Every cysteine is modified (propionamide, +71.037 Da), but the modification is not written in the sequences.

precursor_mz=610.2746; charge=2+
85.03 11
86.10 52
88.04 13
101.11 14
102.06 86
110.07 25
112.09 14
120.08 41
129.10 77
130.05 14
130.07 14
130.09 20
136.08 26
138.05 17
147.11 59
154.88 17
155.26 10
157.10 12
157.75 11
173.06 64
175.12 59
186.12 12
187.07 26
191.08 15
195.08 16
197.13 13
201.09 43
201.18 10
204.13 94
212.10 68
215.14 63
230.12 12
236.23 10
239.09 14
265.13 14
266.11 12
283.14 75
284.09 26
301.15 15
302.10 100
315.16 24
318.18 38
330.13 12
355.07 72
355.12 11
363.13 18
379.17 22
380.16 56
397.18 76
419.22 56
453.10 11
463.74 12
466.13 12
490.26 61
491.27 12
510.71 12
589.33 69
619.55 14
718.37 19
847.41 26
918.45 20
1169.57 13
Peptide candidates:
#1 DGEAEEVATNGK (99%)
Monoisotopic mass: 1218.5364 Da
Mass error: -1.5 ppm
Explained intensity: 46%
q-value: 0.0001
Protein: Protein-arginine deiminase type-2 (PADI2, Q9Y2J8)
Residues: 55-66
Organism: Homo sapiens
Precursor neutral mass: 1218.535 Da
Stretches of unproven order: D1-G2
What each peak is: y1 147.11, y2 204.13, y3 318.18, y4 419.22, y5 490.26, y6 589.33, y7 718.37, y8 847.41, y9 918.45, b2 173.06, b3 302.10, y1-H2O 129.10, y1-NH3 130.09, y2-H2O 186.12, y3-NH3 301.15, b3-H2O 284.09, b4-H2O 355.12, a1 88.04, internal-EAE 330.13, immonium K 101.11, immonium E 102.06

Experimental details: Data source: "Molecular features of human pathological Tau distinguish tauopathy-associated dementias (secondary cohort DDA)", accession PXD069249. The material is from Homo sapiens. The sample: material: brain tissue, Brodmann area 39; extract: sarkosyl-insoluble fraction; clinical group: corticobasal degeneration. Proteolysis was carried out with trypsin. The peptide ions were fragmented by HCD; the mass spectrometer was Q Exactive HF.